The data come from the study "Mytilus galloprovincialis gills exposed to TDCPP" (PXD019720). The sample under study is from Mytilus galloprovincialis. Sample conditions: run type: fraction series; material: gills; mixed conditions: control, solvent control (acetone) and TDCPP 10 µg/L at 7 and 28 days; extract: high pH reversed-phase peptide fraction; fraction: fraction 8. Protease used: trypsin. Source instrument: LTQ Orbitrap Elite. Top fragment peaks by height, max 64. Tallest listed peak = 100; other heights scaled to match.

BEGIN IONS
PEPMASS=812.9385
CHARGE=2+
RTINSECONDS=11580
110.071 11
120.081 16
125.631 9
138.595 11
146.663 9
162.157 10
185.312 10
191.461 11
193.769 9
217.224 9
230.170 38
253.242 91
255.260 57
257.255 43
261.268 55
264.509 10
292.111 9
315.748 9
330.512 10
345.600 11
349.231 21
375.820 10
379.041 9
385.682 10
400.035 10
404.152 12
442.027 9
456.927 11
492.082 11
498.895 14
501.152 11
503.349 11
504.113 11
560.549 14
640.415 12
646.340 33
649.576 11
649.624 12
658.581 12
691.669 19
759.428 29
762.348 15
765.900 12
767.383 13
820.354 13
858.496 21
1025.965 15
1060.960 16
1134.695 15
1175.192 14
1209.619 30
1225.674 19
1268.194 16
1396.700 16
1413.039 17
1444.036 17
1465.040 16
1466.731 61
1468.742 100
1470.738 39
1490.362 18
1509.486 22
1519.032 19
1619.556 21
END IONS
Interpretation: (tmt)-WTEIVPFGSFGR
Match probability: 0.90
Elemental formula: C75[13C]4H114N17[15N]O19
Calculated monoisotopic mass: 1623.8612 Da
Error: +0.8 ppm
Intensity explained: 14%
Bond coverage: 4 of 11
Source protein: G domain-containing protein (MGAL_10B089184, A0A8B6CJ70)
Residues: 92-103
Observed mass: 1623.862 Da
Residues the ladder does not order: T2-E3, P6-R12
Ions assigned: whole tag (230.170), b3+ (646.340), y11+ (1209.619), b4+ (759.428), b5+ (858.496), imm F (120.081), y7+ (767.383)